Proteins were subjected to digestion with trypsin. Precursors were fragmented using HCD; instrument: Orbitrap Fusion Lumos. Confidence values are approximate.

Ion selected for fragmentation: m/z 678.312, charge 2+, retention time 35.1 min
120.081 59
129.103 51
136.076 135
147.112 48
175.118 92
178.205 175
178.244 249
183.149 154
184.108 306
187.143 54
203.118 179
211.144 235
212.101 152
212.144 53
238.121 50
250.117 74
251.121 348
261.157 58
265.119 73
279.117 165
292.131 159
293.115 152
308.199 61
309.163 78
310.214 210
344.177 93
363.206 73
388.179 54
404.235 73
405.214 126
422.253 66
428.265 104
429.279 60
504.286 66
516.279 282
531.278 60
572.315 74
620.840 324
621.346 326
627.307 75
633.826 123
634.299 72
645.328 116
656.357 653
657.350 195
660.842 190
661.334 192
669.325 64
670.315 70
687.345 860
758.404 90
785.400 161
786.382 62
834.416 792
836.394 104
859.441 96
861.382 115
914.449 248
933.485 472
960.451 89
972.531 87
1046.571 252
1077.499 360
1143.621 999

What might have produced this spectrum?
FMYEEPMPVGR
Assignment confidence: 99%

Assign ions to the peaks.
120.081 (F immonium) | 136.076 (Y immonium) | 175.118 (y1) | 251.121 (a2) | 279.117 (b2) | 428.265 (y4) | 656.357 (y6) | 785.400 (y7) | 914.449 (y8) | 1077.499 (y9)

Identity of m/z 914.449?
The ion y8 accounts for m/z 914.449: the last 8 residues (EEPMPVGR), charge 1+.